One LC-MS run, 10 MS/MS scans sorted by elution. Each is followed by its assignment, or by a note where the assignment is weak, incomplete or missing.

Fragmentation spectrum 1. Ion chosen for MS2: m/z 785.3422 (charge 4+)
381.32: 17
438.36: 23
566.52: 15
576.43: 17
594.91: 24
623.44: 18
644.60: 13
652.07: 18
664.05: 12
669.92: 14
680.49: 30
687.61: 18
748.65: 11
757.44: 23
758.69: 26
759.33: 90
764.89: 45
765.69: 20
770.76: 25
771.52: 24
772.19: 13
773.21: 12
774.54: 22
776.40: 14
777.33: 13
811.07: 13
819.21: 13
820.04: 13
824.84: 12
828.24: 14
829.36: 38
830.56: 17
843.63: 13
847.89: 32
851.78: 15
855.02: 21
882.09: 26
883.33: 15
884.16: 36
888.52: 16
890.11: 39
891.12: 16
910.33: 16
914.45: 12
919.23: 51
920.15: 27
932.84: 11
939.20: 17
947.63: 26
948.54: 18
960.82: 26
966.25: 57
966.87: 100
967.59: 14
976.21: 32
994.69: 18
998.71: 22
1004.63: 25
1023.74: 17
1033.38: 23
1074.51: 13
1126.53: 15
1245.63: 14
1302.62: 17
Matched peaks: 381.32 is y3 +PHK | 888.52 is y7 | 1074.51 is y9 +GE | 594.91 is y11 2+ +GG | 1245.63 is y12 +G | 623.44 is y12 2+ | 1302.62 is y13 +G | 851.78 is y19 2+ | 966.25 is y23 2+ | 994.69 is y24 2+ +G | 576.43 is b10 2+ | 847.89 is b19 2+ | 919.23 is b21 2+ +AA | 976.21 is b23 2+ +GG | 1004.63 is b24 2+ +G | 966.87 is b23-H2O 2+ | 947.63 is b22 2+ or y32 3+
Candidates, best first:
1. (+57.02)-LKTENAGDQHGGGGGGGSGAAGGGGGENYDDPHK | weak
2. LKTENAGDQH(+57.02)GGGGGGGSGAAGGGGGENYDDPHK | very weak
The fragments leave the site open.

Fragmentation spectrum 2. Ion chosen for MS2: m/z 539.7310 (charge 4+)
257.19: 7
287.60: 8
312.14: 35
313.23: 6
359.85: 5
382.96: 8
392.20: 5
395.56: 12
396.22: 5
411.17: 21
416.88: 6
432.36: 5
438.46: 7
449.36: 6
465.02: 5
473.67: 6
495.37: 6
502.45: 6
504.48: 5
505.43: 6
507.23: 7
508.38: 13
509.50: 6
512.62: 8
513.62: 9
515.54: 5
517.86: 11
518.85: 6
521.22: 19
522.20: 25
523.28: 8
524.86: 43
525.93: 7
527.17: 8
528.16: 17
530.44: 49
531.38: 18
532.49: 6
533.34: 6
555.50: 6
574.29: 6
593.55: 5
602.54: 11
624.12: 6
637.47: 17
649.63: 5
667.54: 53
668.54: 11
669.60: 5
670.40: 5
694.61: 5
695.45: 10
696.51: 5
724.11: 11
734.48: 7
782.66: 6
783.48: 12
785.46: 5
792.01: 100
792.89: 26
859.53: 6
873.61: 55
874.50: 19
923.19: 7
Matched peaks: 312.14 is y2 +HR | 411.17 is y3 +V | 574.29 is y4 +Y | 602.54 is y10 2+ | 792.01 is b13 2+ | 873.61 is b14 2+ +Y | 637.47 is b5 or y15 3+
Candidates, best first:
1. FVINYDYPNSSEDYVHR + a calcium ion in place of two protons (+37.947 Da) (site open) | weak

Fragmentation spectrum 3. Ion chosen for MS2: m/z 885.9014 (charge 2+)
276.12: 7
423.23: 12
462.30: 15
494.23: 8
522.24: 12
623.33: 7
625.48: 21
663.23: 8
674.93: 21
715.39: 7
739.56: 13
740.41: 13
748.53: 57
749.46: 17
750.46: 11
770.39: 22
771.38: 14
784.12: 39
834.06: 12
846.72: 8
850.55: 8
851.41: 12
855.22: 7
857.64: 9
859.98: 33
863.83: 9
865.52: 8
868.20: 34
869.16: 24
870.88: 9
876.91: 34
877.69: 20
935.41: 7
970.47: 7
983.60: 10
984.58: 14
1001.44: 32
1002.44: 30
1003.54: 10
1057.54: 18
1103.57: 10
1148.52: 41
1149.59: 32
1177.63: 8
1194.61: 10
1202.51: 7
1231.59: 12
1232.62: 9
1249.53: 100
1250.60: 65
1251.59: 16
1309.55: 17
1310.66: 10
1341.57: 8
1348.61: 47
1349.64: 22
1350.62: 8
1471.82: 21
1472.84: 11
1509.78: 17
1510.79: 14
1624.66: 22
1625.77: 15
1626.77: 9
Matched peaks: 462.30 is y4 | 771.38 is y6 +H(+57.02)D | 1001.44 is y8 +DD | 1148.52 is y9 +F | 1249.53 is y10 +T | 625.48 is y10 2+ | 1348.61 is y11 +V | 674.93 is y11 2+ | 748.53 is y12 2+ +F | 784.12 is y13 2+ +A | 857.64 is y14 2+ +F | 276.12 is b3 +GFA | 423.23 is b4 +F | 522.24 is b5 +V | 623.33 is b6 +T | 770.39 is b7 +F | 1194.61 is b10 +DDH(+57.02) | 1309.55 is b11 +D | 1509.78 is b13 +TV | 1624.66 is b14 +D | 1231.59 is y10-H2O | 494.23 is a5 | 876.91 is p-H2O 2+ | 1149.59 is y9 isotope | 1232.62 is y10-H2O isotope | 1250.60 is y10 isotope | 1310.66 is b11 isotope | 1349.64 is y11 isotope | 1510.79 is b13 isotope | 1625.77 is b14 isotope
Candidates, best first:
1. GFAFVTFDDH(+57.02)DTVDK | moderate
2. GFAFVTFDD(+57.02)HDTVDK | very weak
The fragments leave the site open.

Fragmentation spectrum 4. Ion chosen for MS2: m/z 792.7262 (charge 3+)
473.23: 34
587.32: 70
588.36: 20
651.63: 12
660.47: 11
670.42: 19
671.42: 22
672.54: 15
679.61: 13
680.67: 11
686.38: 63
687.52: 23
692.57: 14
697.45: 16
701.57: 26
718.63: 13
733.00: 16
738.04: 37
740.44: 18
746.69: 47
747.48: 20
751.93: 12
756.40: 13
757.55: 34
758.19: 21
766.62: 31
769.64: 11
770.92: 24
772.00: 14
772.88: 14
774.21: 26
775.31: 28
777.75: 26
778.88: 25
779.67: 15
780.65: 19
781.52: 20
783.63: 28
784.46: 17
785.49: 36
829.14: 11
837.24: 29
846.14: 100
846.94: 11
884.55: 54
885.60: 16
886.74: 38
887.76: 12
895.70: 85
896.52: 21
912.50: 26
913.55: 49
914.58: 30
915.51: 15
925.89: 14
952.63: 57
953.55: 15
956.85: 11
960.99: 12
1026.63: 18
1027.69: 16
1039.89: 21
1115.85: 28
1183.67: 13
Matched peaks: -
Candidates, best first: none found

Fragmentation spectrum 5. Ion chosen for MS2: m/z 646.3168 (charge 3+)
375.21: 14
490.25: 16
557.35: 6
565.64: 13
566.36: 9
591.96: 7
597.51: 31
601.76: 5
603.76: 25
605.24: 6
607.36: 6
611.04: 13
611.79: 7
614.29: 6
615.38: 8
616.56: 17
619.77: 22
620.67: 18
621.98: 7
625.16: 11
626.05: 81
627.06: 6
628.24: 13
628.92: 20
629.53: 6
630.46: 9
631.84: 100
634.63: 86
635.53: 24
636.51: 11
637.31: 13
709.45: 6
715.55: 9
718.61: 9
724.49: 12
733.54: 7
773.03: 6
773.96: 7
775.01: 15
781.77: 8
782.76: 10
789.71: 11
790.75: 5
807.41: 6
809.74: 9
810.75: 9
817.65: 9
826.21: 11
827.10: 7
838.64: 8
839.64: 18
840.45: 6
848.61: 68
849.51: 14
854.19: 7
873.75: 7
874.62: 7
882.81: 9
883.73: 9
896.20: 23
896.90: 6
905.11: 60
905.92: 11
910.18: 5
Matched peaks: -
Candidates, best first: none found

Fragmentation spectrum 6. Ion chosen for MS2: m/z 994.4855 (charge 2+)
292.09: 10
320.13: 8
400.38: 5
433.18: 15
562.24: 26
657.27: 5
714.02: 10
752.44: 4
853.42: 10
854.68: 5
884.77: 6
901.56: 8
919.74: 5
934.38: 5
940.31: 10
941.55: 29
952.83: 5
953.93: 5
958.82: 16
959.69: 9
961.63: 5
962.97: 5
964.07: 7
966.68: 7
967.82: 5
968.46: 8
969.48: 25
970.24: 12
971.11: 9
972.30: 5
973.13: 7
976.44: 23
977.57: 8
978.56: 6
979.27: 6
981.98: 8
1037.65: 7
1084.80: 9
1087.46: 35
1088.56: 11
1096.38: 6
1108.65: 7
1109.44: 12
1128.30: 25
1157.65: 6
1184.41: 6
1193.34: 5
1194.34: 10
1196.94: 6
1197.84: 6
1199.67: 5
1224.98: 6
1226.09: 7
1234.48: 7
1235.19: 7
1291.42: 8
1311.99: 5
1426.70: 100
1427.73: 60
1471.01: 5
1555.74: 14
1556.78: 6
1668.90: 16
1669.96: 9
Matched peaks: 752.44 is y7 | 853.42 is y8 +T | 1087.46 is y10 +SF | 1426.70 is y13 +PEI | 714.02 is y13 2+ | 1555.74 is y14 +E | 1668.90 is y15 +L | 320.13 is b2 +(+57.02)-YV | 433.18 is b3 +L | 562.24 is b4 +E | 901.56 is b7 +PEI | 292.09 is a2 | 1088.56 is y10 isotope | 1427.73 is y13 isotope | 1556.78 is y14 isotope | 1669.96 is y15 isotope
Candidates, best first:
1. (+57.02)-YVLEPEISFTADNSFAK | weak

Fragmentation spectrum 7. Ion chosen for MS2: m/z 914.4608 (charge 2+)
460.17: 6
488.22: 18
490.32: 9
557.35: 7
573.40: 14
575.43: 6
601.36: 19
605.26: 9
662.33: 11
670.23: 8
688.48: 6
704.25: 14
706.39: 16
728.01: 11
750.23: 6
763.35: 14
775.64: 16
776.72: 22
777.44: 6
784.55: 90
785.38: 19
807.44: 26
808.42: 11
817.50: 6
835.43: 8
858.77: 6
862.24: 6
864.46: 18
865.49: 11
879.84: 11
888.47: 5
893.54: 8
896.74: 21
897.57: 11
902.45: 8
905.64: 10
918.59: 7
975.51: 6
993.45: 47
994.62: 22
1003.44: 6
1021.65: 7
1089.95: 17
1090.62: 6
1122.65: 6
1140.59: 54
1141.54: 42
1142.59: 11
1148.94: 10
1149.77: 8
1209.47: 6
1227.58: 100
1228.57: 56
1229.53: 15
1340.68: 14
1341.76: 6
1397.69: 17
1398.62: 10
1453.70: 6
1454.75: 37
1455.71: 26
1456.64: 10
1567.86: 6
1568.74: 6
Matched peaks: 490.32 is y4 | 605.26 is y5 +D | 706.39 is y6 +T | 807.44 is y7 +T | 993.45 is y8 +E(+57.02) | 1140.59 is y9 +F | 1227.58 is y10 +S | 1340.68 is y11 +L | 1397.69 is y12 +G | 1454.75 is y13 +G | 728.01 is y13 2+ | 1567.86 is y14 +I | 784.55 is y14 2+ | 601.36 is b6 | 688.48 is b7 +S | 835.43 is b8 +F | 1021.65 is b9 +E(+57.02) | 1122.65 is b10 +T | 1453.70 is b13 +TDD | 975.51 is y8-H2O | 1209.47 is y10-H2O | 817.50 is b8-H2O | 1003.44 is b9-H2O | 573.40 is a6 | 488.22 is b5 or y8-H2O 2+ | 905.64 is p-H2O 2+ | 808.42 is y7 isotope | 994.62 is y8 isotope | 1141.54 is y9 isotope | 1228.57 is y10 isotope | 1341.76 is y11 isotope | 1398.62 is y12 isotope | 1455.71 is y13 isotope | 1568.74 is y14 isotope
Candidates, best first:
1. LFIGGLSFE(+57.02)TTDDSLR | moderate

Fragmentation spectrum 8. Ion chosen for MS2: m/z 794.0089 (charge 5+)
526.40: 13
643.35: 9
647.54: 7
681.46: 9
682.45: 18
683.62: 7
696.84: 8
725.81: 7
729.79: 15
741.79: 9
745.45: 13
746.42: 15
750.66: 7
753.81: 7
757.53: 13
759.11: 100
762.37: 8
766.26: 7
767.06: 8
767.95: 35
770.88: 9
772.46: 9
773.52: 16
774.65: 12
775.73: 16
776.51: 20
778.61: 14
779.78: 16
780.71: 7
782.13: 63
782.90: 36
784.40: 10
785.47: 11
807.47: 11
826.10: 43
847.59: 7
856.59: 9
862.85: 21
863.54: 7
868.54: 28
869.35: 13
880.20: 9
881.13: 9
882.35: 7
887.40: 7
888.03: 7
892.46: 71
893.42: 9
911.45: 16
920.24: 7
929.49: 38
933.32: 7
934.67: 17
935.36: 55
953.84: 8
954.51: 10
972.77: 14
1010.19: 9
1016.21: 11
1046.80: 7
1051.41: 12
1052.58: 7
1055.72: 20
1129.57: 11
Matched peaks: 759.11 is y7 | 856.59 is y8 +P | 826.10 is y22 3+ | 892.46 is y24 3+ +AQ | 972.77 is y26 3+ +LQ | 681.46 is b5 | 1051.41 is b8 +IQE | 526.40 is b8 2+ | 682.45 is b11 2+ +LQA | 746.42 is b12 2+ +Q | 1052.58 is b8 isotope
Candidates, best first:
1. (+57.02)-LHDEEIQELQAQIQEQHVQIDVDVSKPDLTAALR | very weak
2. LH(+57.02)DEEIQELQAQIQEQHVQIDVDVSKPDLTAALR | very weak
The fragments leave the site open.

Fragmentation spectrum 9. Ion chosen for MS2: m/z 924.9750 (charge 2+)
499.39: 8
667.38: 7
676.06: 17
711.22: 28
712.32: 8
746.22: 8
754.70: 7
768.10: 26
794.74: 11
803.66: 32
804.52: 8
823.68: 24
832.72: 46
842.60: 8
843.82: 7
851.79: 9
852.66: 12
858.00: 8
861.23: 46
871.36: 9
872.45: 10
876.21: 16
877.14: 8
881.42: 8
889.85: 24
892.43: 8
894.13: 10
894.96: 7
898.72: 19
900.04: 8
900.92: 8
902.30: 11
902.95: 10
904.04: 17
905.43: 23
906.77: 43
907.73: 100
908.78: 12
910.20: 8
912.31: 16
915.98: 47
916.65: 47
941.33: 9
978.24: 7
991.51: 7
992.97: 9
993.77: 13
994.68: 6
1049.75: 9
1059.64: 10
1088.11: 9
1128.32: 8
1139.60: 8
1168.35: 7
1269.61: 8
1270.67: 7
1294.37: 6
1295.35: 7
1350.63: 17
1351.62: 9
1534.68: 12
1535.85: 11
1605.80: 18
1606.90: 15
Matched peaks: 499.39 is y5 | 1269.61 is y11 | 832.72 is y15 2+ | 1350.63 is b12 | 1534.68 is b14 +AI | 1605.80 is b15 +A | 991.51 is y9-H2O | 915.98 is p-H2O 2+ | 1270.67 is y11 isotope | 1351.62 is b12 isotope | 1535.85 is b14 isotope | 1606.90 is b15 isotope
Candidates, best first:
1. NAPAIIFIDELDAIAPK and a calcium ion in place of two protons (+37.947 Da), position not fixed by the fragments | very weak

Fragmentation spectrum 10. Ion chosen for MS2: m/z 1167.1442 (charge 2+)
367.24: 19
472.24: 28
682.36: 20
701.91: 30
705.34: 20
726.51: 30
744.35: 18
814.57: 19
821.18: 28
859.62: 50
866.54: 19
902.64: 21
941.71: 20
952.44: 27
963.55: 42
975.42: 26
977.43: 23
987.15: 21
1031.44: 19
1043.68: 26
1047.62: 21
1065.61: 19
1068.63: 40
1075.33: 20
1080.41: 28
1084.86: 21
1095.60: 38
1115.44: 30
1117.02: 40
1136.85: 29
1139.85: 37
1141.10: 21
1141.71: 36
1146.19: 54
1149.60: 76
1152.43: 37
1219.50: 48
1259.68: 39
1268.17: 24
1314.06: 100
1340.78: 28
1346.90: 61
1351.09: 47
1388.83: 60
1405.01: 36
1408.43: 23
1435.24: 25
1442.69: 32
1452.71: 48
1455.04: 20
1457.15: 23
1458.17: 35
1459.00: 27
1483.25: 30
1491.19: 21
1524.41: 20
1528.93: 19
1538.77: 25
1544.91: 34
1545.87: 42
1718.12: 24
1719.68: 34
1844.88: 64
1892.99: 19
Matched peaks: 744.35 is y14 2+ | 975.42 is b8 | 1346.90 is b12 | 1844.88 is b17 | 987.15 is b18 2+ +K | 472.24 is y4-NH3 | 1340.78 is y13-H2O | 1065.61 is y20-H2O 2+ | 1259.68 is y12 or b11
Candidates, best first:
1. (+57.02)-QFVQSAKEVANSTANLVKTIK | very weak

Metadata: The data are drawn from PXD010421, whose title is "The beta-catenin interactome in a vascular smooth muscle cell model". Sample species: Rattus norvegicus. Recorded for this sample: strain: A10 (ATCC CRL-1476); material: aortic vascular smooth muscle cells; medium: high glucose DMEM with 10% fetal bovine serum; treatment: anti-beta-catenin antibody pull-down; extract: immunoprecipitate eluate. Proteins were cut into peptides with trypsin. Setup: LTQ Orbitrap Elite, CID. Fragment tolerance: 0.5 m/z.